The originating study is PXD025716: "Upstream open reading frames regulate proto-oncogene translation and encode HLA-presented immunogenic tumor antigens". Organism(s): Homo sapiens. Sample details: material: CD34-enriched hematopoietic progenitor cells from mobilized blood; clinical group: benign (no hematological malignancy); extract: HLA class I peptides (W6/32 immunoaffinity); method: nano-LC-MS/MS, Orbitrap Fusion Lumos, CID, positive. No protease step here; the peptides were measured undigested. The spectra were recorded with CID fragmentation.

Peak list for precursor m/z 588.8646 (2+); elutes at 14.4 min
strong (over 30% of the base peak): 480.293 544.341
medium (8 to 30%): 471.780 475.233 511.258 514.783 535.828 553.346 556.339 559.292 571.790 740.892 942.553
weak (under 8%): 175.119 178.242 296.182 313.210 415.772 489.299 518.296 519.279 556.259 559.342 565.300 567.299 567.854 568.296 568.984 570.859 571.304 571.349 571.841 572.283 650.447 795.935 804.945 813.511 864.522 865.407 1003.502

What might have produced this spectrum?
RRKLIYEKA (prob. 0.99)

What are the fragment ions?
544.341 is b8++ | 480.293 is b7++ | 535.828 is b8-NH3++ | 471.780 is b7-NH3++ | 942.553 is b7-NH3 | 519.279 is int(LIYE) | 650.447 is b5-NH3 | 813.511 is b6-NH3 | 864.522 is y7 | 415.772 is b6++ | 296.182 is b2-NH3 | 313.210 is b2